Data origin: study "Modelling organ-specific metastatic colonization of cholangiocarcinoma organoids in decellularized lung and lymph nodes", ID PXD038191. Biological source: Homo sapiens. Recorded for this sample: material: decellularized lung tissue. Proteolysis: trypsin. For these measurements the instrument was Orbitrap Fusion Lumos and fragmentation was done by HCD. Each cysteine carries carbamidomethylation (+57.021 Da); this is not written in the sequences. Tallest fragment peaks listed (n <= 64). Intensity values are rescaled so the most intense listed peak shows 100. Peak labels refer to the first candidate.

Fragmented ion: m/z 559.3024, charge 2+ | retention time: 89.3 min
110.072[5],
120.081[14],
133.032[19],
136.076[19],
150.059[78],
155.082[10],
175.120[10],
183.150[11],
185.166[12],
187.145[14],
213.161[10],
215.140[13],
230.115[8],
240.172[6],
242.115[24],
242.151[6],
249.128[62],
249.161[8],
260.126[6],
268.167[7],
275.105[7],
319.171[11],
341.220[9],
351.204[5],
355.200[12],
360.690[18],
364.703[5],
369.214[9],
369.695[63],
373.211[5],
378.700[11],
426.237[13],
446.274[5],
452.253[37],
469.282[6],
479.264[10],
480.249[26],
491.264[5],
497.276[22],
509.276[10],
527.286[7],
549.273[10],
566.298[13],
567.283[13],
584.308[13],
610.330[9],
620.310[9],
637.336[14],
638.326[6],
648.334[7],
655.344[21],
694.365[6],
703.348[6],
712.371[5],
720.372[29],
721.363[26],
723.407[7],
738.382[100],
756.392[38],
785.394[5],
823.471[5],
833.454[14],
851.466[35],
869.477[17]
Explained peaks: 150.059 y1 | 249.128 y2 | 230.115 b2 | 497.276 b5 | 584.308 b6 | 655.344 b7 | 756.392 b8 | 869.477 b9 | 479.264 b5-H2O | 480.249 b5-NH3 | 566.298 b6-H2O | 567.283 b6-NH3 | 637.336 b7-H2O | 738.382 b8-H2O | 851.466 b9-H2O | 469.282 a5 | 155.082 int(GP) | 185.166 int(LV-CO) | 187.145 int(TL-CO) | 213.161 int(LV) | 215.140 int(TL) | 242.115 int(SAT-H2O) | 260.126 int(SAT) | 268.167 int(GPI) | 355.200 int(GPIS) | 369.214 int(TGPI) | 373.211 int(ISAT)
Shortlist:
1. QTGPISATLVM [99%]
PTMs: none | Theoretical neutral mass: 1116.5849 Da | Intensity explained: 57% | Bond coverage: 7 of 10 | Source protein: Fibulin-5 (FBLN5, Q9UBX5)